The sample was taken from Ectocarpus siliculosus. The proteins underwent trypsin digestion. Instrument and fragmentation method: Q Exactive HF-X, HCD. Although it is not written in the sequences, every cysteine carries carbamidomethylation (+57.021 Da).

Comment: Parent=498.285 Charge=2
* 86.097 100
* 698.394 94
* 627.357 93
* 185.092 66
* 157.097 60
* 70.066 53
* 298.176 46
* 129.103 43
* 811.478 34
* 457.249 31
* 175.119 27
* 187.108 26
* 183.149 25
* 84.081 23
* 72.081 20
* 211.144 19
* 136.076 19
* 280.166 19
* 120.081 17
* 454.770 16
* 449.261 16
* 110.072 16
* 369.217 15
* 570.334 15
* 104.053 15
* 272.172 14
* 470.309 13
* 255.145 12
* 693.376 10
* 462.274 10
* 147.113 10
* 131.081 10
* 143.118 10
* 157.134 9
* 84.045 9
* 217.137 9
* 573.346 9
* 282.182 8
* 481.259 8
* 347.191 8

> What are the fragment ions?
175.119 = y1 | 272.172 = y2 | 457.249 = y4 | 570.334 = y5 | 627.357 = y6 | 698.394 = y7 | 811.478 = y8 | 454.770 = y9++ | 185.092 = b2 | 298.176 = b3 | 369.217 = b4 | 255.145 = y2-NH3 | 280.166 = b3-H2O | 157.097 = a2 | 183.149 = internal-PL-CO | 211.144 = internal-PL | 282.182 = internal-PLA | 70.066 = Imm-P | 84.045 = Imm-Q-NH3 | 86.097 = Imm-L/I

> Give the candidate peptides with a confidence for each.
#1 SPLAGIGQPR, confident